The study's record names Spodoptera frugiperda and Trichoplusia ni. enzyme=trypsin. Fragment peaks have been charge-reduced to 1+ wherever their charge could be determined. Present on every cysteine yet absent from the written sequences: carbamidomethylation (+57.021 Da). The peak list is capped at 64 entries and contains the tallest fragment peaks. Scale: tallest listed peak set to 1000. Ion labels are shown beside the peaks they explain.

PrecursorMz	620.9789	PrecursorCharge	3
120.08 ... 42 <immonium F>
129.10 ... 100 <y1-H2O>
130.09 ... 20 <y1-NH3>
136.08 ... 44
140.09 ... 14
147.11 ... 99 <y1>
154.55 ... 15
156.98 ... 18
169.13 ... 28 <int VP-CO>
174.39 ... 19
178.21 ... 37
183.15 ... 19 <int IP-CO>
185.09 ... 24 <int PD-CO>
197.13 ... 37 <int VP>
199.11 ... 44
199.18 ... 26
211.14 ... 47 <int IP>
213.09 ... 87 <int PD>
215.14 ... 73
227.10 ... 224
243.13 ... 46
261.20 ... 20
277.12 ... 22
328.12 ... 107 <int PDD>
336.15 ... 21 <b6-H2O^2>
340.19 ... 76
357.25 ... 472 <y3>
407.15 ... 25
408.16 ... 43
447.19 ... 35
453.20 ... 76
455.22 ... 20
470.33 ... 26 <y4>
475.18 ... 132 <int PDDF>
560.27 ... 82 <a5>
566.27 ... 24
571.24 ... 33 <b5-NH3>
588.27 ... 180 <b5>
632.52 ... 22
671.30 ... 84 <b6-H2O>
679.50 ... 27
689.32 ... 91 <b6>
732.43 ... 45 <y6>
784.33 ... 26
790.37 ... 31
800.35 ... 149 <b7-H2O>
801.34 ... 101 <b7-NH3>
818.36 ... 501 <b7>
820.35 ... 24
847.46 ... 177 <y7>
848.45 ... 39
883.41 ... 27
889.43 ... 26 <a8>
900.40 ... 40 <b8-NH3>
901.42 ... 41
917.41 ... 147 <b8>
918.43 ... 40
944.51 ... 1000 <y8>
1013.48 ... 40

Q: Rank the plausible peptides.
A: KTDENTEVPDDFIPLK
Match confidence: 99%

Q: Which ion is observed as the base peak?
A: m/z 944.51, ion y8, the last 8 residues (PDDFIPLK), charge 1+.

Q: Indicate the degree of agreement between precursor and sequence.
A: The theoretical value, m/z 620.9790, yields a relative error of -0.2 ppm.

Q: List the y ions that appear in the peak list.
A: y1, y3, y4, y6, y7 and y8.

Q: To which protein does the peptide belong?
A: Kinesin-related protein 4-like (LOC113502691, A0A7E5WHH8, Trichoplusia ni), residues 1368 to 1383; number of other genes with the same peptide: 1.